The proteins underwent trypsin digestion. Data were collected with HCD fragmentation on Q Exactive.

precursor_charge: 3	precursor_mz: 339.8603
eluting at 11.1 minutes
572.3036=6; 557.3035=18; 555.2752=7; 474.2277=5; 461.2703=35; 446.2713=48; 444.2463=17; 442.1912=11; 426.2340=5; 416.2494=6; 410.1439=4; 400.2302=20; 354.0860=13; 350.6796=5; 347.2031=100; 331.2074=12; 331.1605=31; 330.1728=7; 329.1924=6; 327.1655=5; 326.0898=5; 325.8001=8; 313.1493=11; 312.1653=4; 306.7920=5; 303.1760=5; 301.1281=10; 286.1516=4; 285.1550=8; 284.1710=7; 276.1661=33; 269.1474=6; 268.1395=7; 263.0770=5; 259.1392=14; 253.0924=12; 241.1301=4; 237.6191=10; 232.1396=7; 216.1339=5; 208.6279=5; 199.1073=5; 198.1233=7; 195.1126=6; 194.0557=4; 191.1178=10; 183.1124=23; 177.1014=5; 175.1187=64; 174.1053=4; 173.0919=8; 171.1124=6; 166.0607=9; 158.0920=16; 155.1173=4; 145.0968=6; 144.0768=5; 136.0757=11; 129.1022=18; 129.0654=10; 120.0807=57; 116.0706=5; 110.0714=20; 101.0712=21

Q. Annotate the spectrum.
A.
Q immonium	101.0712
AT-CO internal	145.0968
y1-NH3	158.0920
VA internal	171.1124
AT internal	173.0919
y3^2	174.1053
y1	175.1187
b2-H2O	198.1233
b2-NH3	199.1073
b2	216.1339
y2-NH3	259.1392
y2	276.1661
b3-H2O	313.1493
y3-H2O	329.1924
y3-NH3	330.1728
b3	331.1605
y3	347.2031
a4	416.2494
b4-H2O	426.2340
b4	444.2463
y4	446.2713
b5-NH3	555.2752
y5-NH3	557.3035
b5	572.3036

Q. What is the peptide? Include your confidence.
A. {"KSDLQVATR": "99%"}